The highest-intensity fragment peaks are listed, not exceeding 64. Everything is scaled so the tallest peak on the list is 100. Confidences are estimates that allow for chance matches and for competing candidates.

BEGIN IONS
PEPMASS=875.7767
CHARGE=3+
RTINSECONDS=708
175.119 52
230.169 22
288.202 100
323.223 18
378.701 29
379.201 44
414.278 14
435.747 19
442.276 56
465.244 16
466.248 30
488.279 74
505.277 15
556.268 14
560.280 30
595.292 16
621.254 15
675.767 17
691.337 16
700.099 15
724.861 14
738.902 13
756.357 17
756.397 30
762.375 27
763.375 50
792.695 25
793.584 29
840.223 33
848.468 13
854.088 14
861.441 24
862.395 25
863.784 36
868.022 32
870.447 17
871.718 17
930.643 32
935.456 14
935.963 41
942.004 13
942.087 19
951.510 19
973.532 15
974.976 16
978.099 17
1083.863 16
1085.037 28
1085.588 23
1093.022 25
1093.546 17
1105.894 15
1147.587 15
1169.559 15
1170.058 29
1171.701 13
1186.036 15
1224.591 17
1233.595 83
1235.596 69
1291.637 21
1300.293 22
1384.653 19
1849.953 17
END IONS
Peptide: [TMTpro]-HQADIASYQEAIQQLDAELR with a sodium ion in place of a proton (+21.982 Da) (unlocalised)
Posterior probability: 35%
What each peak is:
175.12: y1
288.20: y2
378.70: b4++
414.28: a1
442.28: b1
488.28: y4
505.28: b7-H2O++
756.40: b4
935.46: y16++
1085.59: y9
1169.56: b18++
1170.06: b18++ 13C

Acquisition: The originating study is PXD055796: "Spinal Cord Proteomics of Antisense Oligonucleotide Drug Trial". Organism(s): Homo sapiens. Sample details: run type: fraction series; material: spinal cord tissue; extract: high-pH reversed-phase peptide fraction; fraction: 57. enzyme=trypsin. The peptide ions were fragmented by HCD; the mass spectrometer was Orbitrap Astral.